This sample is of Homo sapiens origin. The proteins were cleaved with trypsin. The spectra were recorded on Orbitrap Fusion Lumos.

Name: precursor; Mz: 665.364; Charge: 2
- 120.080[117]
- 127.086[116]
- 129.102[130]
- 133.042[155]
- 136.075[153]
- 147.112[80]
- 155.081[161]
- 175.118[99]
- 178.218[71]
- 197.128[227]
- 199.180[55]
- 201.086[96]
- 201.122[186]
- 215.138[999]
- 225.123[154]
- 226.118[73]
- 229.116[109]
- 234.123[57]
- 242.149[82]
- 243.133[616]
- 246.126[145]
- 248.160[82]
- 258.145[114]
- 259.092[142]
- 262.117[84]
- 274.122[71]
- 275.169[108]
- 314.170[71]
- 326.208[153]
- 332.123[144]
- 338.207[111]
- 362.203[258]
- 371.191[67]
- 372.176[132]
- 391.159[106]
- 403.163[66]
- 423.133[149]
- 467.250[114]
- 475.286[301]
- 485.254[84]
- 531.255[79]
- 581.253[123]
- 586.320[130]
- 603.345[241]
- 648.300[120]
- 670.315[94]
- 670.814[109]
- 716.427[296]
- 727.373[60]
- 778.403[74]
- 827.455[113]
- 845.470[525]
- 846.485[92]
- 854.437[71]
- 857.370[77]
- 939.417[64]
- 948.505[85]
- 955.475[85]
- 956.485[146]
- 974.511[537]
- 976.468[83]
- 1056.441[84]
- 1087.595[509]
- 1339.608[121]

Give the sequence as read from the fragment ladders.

The 2+ precursor ion, m/z 665.364, has neutral mass 1328.713 Da.

y ions in order from the C-terminus, measured from water plus a proton (19.018):
y1 147.112: +128.094 = K
y2 248.160: +101.048 = T
y3 362.203: +114.043 = N
y4 475.286: +113.083 = L/I
y5 603.345: +128.059 = Q
y6 716.427: +113.082 = L/I
y7 845.470: +129.043 = E
y8 974.511: +129.041 = E
y9 1087.595: +113.084 = L/I
Delta (MH+ - last y): 242.13 = possibly E + L/I, or K + N

b series, N-terminal end first, starting from the mass of a proton (1.007):
b2 243.133: +242.126 = possibly E + L/I, or K + N
b4 485.254: +242.121 = possibly E + L/I, or K + N, or N + Q

Result: (242.126 Da)LEELQLNTK, incomplete where a mass is shown. Mass does not tell L from I, so L stands for either.

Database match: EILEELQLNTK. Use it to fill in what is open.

242.126 Da is EI, whose residues add up to 242.127.
The whole peptide comes to 1328.719 Da, against 1328.713 measured.

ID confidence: secure
Matched peaks: y1 (147.11), y2 (248.16), y3 (362.20), y4 (475.29), y5 (603.35), y6 (716.43), y7 (845.47), y8 (974.51), y9 (1087.60), b2 (243.13), b4 (485.25), y1-H2O (129.10), y5-NH3 (586.32), y7-H2O (827.46), b2-H2O (225.12), b3-H2O (338.21), b4-H2O (467.25), a2 (215.14), internal-LQ (242.15), internal-EE (259.09), internal-ELQ (371.19), internal-LEE (372.18)